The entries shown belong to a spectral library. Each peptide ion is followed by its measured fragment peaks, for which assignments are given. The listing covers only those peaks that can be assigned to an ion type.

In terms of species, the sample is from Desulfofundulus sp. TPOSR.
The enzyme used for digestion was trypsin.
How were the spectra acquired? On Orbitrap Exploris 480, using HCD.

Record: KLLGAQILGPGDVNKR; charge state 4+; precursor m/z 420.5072
101.072 126 [Q immonium]
127.087 208 [internal-GP-CO]
143.118 457 [internal-LG-CO]
155.083 96 [internal-GP]
171.114 277 [internal-LG]
175.120 218 [y1]
344.693 115 [y6(2+)]
393.219 1000 [y7(2+)]
417.258 97 [y3]
478.272 422 [y9(2+)]
483.329 267 [b5]
516.328 280 [y4]
611.395 476 [b6]
631.355 87 [y5]
688.377 502 [y6]
724.476 237 [b7]
785.430 134 [y7]
Confidence: 99%

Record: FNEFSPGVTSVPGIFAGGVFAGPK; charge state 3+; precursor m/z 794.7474
102.056 109 [E immonium]
120.081 464 [F immonium]
129.103 237 [y1-H2O]
155.082 362 [internal-PG]
262.120 163 [b2]
268.167 203 [internal-PGI]
301.186 108 [y3]
391.163 114 [b3]
415.235 93 [internal-PGIF]
519.294 102 [y5]
538.233 87 [b4]
609.342 473 [y13(2+)]
625.259 113 [b5]
675.385 118 [y7]
732.408 628 [y8]
779.344 157 [b7]
786.429 111 [y9-NH3]
803.442 543 [y9]
878.412 177 [b8]
950.513 643 [y10]
1048.479 111 [b10-H2O]
1120.616 156 [y12]
1165.568 92 [b11]
1217.674 1000 [y13]
Confidence: 99%